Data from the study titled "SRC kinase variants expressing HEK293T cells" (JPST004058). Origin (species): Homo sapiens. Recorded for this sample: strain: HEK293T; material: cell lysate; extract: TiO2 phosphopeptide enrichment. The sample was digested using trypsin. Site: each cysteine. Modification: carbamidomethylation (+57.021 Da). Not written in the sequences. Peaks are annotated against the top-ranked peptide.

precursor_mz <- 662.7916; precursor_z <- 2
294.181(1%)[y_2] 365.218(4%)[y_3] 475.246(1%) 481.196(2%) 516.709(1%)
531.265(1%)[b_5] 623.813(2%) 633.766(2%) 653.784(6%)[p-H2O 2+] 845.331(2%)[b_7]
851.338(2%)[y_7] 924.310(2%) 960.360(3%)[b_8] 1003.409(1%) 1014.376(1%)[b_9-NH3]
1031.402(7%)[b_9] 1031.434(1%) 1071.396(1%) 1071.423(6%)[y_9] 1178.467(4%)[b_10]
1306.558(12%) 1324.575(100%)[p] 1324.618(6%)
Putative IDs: {"RPGYGAY(+79.97)DAFK": "99%"}
Modified residues: phosphorylation on Y7
Elemental formula: C58H82N15O19P
Explained intensity: 81%
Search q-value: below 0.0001
Neutral mass: 1323.569 Da